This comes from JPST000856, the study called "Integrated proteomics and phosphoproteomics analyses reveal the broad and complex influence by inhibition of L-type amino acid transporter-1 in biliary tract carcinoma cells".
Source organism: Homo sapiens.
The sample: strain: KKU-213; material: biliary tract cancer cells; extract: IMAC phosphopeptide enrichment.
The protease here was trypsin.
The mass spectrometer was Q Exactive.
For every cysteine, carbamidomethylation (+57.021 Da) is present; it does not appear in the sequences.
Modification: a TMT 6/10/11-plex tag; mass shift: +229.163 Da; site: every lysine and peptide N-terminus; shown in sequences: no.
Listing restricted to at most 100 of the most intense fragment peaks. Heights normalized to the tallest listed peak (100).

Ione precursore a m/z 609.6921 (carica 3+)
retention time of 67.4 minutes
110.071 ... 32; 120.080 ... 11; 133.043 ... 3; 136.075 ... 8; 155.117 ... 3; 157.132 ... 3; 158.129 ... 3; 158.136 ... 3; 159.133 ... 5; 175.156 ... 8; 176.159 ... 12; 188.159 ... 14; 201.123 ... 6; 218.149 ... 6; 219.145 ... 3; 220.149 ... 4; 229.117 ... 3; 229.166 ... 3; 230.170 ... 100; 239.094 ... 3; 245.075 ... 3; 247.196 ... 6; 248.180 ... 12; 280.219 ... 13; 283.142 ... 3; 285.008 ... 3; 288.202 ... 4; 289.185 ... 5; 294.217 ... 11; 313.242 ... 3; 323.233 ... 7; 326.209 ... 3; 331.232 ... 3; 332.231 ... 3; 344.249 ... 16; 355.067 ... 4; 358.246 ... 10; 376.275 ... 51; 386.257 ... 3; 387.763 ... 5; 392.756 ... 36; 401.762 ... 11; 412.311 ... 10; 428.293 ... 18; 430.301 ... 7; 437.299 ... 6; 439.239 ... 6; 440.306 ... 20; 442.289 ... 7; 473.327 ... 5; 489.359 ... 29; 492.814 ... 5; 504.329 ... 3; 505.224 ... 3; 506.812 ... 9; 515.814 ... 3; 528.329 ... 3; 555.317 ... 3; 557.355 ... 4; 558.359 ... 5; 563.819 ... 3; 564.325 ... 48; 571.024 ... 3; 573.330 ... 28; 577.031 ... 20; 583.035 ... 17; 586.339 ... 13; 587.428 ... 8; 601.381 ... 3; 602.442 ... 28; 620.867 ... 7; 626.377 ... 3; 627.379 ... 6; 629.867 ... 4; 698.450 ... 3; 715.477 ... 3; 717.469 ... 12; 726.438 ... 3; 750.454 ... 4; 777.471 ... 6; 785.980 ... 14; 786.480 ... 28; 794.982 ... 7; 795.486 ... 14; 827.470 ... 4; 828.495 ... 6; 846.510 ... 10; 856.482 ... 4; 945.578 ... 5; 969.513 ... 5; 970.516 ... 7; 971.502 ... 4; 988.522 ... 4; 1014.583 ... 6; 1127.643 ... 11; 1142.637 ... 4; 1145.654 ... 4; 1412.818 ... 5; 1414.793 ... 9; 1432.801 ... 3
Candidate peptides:
1. KQS(+79.97)VEDILK [99%]
Mods: phosphorylation on S3
Calculated mass: 1826.0523 Da
Mass error: +1.2 ppm
Intensity explained: 42%
Bonds covered: 8 of 8
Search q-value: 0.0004
Taxon: Homo sapiens
Residues the ladder does not order: none
Annotation:
- 230.17: tag ion
- 294.22: b1^2
- 358.25: b2^2
- 376.28: y1
- 392.76: b3-H3PO4^2
- 442.29: b4-H3PO4^2
- 489.36: y2
- 506.81: b5-H3PO4^2
- 564.33: b6-H3PO4^2
- 577.03: parent-H3PO4^3
- 587.43: b1
- 602.44: y3
- 620.87: b7-H3PO4^2
- 717.47: y4
- 828.50: y5-H2O
- 846.51: y5
- 945.58: y6
- 1127.64: b6-H3PO4